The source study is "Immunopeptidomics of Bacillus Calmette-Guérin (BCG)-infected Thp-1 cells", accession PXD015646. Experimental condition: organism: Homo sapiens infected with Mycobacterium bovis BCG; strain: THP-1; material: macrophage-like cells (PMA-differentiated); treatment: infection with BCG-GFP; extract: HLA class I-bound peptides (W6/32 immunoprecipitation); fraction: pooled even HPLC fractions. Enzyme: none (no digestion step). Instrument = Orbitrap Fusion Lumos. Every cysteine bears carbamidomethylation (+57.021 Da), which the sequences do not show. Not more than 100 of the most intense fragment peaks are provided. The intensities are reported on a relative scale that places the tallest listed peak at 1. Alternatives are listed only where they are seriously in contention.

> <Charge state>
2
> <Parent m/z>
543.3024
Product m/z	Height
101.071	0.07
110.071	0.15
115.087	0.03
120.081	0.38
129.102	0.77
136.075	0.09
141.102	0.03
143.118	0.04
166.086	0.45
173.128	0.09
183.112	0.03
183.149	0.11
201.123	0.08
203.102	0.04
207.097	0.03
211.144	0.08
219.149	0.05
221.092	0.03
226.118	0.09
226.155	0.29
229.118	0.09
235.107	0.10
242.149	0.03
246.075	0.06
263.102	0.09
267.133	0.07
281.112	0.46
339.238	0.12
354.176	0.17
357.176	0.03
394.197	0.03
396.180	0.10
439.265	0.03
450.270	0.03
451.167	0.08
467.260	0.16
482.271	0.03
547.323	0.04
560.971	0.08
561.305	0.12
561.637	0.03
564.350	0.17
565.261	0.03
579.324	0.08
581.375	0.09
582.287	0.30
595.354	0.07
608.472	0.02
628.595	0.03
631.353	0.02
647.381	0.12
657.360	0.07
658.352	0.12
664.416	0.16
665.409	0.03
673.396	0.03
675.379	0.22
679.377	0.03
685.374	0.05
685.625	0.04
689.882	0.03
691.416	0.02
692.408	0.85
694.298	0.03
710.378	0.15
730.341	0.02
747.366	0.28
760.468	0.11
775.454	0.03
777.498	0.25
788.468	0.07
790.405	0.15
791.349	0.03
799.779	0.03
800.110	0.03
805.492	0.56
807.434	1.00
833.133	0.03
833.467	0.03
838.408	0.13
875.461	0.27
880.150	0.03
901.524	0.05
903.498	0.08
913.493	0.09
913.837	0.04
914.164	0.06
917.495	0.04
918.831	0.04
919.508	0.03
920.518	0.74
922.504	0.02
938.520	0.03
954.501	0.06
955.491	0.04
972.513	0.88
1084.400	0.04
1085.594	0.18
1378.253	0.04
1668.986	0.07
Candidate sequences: {"LPKPQQIDF": "confident"}
Modified residues: none
Precursor error: -1.3 ppm
Matched intensity: 61%
Backbone bonds with an ion: 7 of 8
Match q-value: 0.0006
Protein match: Persulfide dioxygenase ETHE1, mitochondrial (ETHE1, O95571)
Precursor neutral mass: 1084.590 Da
Order not fixed by the main ion series: P4-Q5
Peak assignments:
mz,ion
101.07,immonium Q
120.08,immonium F
166.09,y1
183.15,a2
201.12,int. ID-CO
211.14,b2
226.12,int. PQ
226.16,int. PK
229.12,int. ID
242.15,int. QI
263.10,y2-H2O
281.11,y2
339.24,b3
354.18,int. PQQ
357.18,int. QID
394.20,y3
467.26,int. PQQI
482.27,int. KPQQ
547.32,b5-NH3
564.35,b5
579.32,int. PKPQQ
582.29,int. PQQID
664.42,a6
675.38,b6-NH3
692.41,b6
730.34,y6-NH3
747.37,y6
777.50,a7
788.47,b7-NH3
805.49,b7
875.46,y7
903.50,b8-NH3
920.52,b8
954.50,y8-H2O
955.49,y8-NH3
972.51,y8
1085.59,precursor